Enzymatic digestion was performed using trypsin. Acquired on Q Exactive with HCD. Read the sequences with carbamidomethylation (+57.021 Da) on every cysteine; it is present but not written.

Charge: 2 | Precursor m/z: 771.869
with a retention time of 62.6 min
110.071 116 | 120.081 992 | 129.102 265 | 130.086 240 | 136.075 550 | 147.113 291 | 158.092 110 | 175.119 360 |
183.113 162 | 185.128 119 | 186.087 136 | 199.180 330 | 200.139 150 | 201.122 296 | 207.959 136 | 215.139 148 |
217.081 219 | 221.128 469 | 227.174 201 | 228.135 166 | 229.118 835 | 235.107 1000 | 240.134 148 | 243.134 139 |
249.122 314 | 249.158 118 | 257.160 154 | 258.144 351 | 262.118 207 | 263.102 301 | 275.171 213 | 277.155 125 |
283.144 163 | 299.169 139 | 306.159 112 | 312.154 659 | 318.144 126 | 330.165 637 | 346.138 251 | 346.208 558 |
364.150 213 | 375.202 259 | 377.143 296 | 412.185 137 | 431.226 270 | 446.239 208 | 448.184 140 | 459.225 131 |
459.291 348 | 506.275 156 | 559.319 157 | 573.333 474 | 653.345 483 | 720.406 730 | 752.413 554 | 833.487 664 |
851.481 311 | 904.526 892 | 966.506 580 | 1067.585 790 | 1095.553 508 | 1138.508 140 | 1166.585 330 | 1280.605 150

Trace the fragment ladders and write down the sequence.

The precursor ion (m/z 771.869, charge 2+) has a neutral mass of 1541.723 Da.

y ions, from the C-terminus, starting at water plus a proton (19.018):
y1 175.119: +156.101 = R
y2 306.159: +131.040 = M
y4 506.275: +200.116 = perhaps L/I + S, or T + V (order unknown)
y5 653.345: +147.070 = F
y6 752.413: +99.068 = V
y7 851.481: +99.068 = V
y8 966.506: +115.025 = D
y9 1095.553: +129.047 = E
y10 1166.585: +71.032 = A
Last y -> MH+ (whole peptide): 376.15 = a gap (residues unknown)

b-ion series, N-terminus onward, starting at 1.007 (a proton):
b2 263.102: +262.095 = perhaps D + F, or M + M (order unknown)
b3 377.143: +114.041 = N
b4 448.184: +71.041 = A
b(n) 1138.508: +690.324 = a gap (residues unknown)
Step from the final b ion to the whole peptide (MH+ - H2O): 386.21 = a gap (residues unknown)

Across the two ladders, b 1138.508 to the complement of y 506.275: 101.04 = T
Across the two ladders, b 1138.508 to the complement of y 306.159: 99.07 = V

What the steps support is <gap 262.095>NAEDVVFTVMR; they leave the rest open.

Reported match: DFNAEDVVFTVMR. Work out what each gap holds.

DF weighs 262.095, for the gap of 262.095.
The peptide's calculated mass is 1541.718 Da.

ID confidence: very strong
Assignments: [(175.119, "y1"), (306.159, "y2"), (506.275, "y4"), (653.345, "y5"), (752.413, "y6"), (851.481, "y7"), (966.506, "y8"), (1095.553, "y9"), (1166.585, "y10"), (263.102, "b2"), (377.143, "b3"), (448.184, "b4"), (1138.508, "b10"), (158.092, "y1-NH3"), (235.107, "a2"), (120.081, "immonium F")]